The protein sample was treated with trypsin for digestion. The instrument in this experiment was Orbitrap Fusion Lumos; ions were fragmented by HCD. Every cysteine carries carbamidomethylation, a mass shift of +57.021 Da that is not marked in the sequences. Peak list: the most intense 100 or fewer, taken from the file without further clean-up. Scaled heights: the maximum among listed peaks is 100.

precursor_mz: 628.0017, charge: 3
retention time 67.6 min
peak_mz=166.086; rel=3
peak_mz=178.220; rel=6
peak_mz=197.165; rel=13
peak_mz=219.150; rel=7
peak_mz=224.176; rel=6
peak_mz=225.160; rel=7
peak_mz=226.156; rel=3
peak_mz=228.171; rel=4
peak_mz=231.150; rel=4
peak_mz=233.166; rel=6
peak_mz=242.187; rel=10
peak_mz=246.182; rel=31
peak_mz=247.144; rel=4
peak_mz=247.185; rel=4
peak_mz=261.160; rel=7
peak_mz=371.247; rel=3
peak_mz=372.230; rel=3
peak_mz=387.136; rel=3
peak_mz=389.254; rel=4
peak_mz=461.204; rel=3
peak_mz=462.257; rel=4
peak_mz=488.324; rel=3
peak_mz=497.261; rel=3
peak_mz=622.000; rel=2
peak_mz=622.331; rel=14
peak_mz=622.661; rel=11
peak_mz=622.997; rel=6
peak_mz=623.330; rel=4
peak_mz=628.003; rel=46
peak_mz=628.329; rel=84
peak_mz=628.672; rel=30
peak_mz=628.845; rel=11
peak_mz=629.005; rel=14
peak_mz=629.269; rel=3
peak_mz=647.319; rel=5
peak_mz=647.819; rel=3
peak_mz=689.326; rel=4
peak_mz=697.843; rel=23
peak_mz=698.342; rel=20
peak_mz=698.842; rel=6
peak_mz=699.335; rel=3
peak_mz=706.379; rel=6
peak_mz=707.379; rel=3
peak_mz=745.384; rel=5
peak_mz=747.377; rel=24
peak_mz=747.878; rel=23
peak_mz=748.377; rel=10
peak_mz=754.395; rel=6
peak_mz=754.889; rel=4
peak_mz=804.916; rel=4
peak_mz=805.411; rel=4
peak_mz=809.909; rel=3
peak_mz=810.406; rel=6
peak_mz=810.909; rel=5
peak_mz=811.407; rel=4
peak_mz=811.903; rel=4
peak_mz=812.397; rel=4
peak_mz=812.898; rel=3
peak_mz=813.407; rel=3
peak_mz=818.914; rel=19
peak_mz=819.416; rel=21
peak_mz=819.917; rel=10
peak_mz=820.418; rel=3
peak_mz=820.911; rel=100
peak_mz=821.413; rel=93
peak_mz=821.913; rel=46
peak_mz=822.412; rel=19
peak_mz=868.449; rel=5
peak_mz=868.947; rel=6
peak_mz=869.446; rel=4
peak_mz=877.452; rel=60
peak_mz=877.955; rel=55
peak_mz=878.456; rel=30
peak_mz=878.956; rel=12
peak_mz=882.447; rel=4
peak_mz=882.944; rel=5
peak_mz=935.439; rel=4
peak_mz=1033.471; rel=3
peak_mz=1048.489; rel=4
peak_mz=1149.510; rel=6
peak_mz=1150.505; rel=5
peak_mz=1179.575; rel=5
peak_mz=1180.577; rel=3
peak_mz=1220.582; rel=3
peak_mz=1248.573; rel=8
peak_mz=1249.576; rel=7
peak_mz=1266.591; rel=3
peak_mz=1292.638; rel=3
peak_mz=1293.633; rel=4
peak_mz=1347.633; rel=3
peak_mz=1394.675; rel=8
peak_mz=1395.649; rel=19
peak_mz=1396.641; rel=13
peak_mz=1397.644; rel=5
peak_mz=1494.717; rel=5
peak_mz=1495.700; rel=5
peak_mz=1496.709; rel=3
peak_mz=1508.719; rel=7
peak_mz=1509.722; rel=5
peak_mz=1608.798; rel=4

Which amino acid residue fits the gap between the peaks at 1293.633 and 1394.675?
A difference of 101.042 is observed; it matches threonine (T), residue mass 101.048.

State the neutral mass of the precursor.
1880.983 Da, i.e. (m/z − 1.00728) × 3.

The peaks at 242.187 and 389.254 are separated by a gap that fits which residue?
The residue mass of phenylalanine (F) is 147.068, which matches the gap of 147.067.

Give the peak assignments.
246.182 is y2, 462.257 is y4, 706.379 is y6, 497.261 is y8^2, 1293.633 is y11, 647.319 is y11^2, 1394.675 is y12, 697.843 is y12^2, 747.377 is y13^2, 820.911 is y14^2, 877.452 is y15^2, 242.187 is b2, 389.254 is b3, 488.324 is b4, 754.395 is b13^2, 818.914 is b14^2, 868.449 is b15^2, 228.171 is y2-H2O, 819.416 is y7-H2O, 689.326 is y12-NH3^2, 224.176 is b2-H2O, 225.160 is b2-NH3, 371.247 is b3-H2O, 372.230 is b3-NH3, 745.384 is b13-H2O^2, 809.909 is b14-H2O^2, 810.406 is b14-NH3^2, 622.000 is precursor-H2O^3, 622.331 is precursor-NH3^3, 628.003 is precursor^3, 219.150 is internal FV-CO, 233.166 is internal LF-CO, 247.144 is internal FV, 261.160 is internal LF, 461.204 is internal PFSE, 247.185 is y2 iso1, 622.661 is precursor-NH3^3 iso1, 622.997 is precursor-NH3^3 iso2, 623.330 is precursor-NH3^3 iso3, 647.819 is y11^2 iso1, 698.342 is y12^2 iso1, 698.842 is y12^2 iso2, 707.379 is y6 iso1, 747.878 is y13^2 iso1, 748.377 is y13^2 iso2, 810.909 is b14-NH3^2 iso1, 811.407 is b14-NH3^2 iso2, 811.903 is b14-NH3^2 iso3, 820.418 is y7-H2O iso1, 821.413 is y14^2 iso1, 821.913 is y14^2 iso2, 822.412 is y14^2 iso3, 868.947 is b15^2 iso1, 869.446 is b15^2 iso2, 877.955 is y15^2 iso1, 878.456 is y15^2 iso2, 878.956 is y15^2 iso3

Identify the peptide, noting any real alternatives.
KLFVTNGERMPFSEVK, 99%

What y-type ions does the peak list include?
y2, y4, y6, y8, y11, y12, y13, y14 and y15.

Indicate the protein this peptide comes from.
Mannose-binding protein C (MBL1, A0A5F7ZTL1), residues 138 to 153; it is shared, with other genes numbering 1.

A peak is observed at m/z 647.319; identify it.
The identity of the m/z 647.319 peak is y11^2: the last 11 residues (NGERMPFSEVK), charge 2+.

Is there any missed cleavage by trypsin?
Yes, 2; the enzyme did not cut after K1 and R9.